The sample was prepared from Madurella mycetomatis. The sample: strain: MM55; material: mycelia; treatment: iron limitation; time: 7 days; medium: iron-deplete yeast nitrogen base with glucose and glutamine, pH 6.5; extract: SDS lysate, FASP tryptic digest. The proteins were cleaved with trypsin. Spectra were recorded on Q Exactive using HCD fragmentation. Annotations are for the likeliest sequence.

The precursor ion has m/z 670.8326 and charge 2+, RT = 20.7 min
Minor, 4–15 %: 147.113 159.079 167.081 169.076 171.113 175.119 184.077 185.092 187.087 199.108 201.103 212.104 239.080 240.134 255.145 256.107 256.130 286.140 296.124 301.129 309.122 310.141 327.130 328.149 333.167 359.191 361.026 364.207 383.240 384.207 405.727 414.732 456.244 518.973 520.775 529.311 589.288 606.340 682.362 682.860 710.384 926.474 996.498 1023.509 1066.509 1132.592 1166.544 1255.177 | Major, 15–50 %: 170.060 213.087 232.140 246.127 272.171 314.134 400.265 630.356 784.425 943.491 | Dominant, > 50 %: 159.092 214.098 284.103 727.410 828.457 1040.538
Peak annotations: 175.12: y1 +R, 272.17: y2 +P, 400.27: y3 +K, 529.31: y4 +E, 630.36: y5 +T, 727.41: y6 +P, 364.21: y6++, 828.46: y7 +T, 414.73: y7++, 943.49: y8 +D, 1040.54: y9 +P, 520.78: y9++, 301.13: b2 +WN, 1166.54: b10, 255.15: y2-NH3, 383.24: y3-NH3, 710.38: y6-NH3, 405.73: y7-H2O++, 1023.51: y9-NH3, 284.10: b2-NH3, 171.11: TP-CO internal, 185.09: PD-CO internal, 199.11: TP internal, 212.10: NP internal, 213.09: PD internal, 296.12: PDT-H2O internal, 310.14: PTE-H2O internal, 314.13: PDT internal, 327.13: NPD internal, 328.15: PTE internal, 359.19: TEK internal, 456.24: PTEK internal, 159.09: W immonium
What it could be: {"WNPDTPTEKPR": "99%"}
Mods: none; Chemical formula: C59H89N17O19; Mass error: -1.1 ppm; Cleavages seen: 9 of 10; From protein: Succinate dehydrogenase [ubiquinone] iron-sulfur subunit, mitochondrial (MMYC01_205817, A0A175VZ01); Position in protein: 60-70; Organism: Madurella mycetomatis; Order not fixed by the main ion series: W1-N2